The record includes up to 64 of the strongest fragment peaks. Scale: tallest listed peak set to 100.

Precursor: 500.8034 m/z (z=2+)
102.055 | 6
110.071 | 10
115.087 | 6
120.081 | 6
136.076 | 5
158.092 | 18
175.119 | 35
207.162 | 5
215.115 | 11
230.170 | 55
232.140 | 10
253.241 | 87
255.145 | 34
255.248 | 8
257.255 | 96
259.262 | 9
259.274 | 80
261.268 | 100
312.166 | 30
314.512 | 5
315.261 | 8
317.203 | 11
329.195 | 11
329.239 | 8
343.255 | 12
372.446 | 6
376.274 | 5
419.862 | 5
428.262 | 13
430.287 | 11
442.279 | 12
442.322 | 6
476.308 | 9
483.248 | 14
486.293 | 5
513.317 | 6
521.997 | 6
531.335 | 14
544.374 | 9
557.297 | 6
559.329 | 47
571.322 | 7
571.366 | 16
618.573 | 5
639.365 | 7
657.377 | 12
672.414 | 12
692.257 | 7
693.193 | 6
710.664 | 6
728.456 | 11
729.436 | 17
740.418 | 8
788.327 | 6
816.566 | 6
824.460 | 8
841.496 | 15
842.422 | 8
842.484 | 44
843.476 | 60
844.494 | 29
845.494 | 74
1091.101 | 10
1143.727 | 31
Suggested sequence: (tmt)-SIELGPR
Probability correct: 0.98
Molecular formula: C41[13C]4H78N11[15N]O13 | Calculated mass: 999.5916 Da | Precursor error: +0.7 ppm | Explained intensity: 26% | Bonds covered: 6 of 6 | Protein match: SURF1-like protein (MGAL_10B028899, A0A8B6D316) | Organism: Mytilus galloprovincialis | Precursor neutral mass: 999.592 Da | Residues whose order the peaks leave open: none
Peak identities: 230.170 (cleaved tag) | 559.329 (b(3)) | 175.119 (y(1)) | 255.145 (y(2)-NH3) | 312.166 (y(3)-NH3) | 158.092 (y(1)-NH3) | 729.436 (b(5)) | 531.335 (a(3)) | 442.279 (y(4)) | 672.414 (b(4)) | 430.287 (b(2)) | 317.203 (b(1)) | 329.195 (y(3)) | 571.322 (y(5)) | 102.055 (immonium E)

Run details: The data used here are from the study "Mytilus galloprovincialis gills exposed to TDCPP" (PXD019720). Organism: Mytilus galloprovincialis. The sample: run type: fraction series; material: gills; mixed conditions: control, solvent control (acetone) and TDCPP 10 µg/L at 7 and 28 days; extract: high pH reversed-phase peptide fraction; fraction: fraction 4. Enzyme: trypsin. These spectra were measured on LTQ Orbitrap Elite.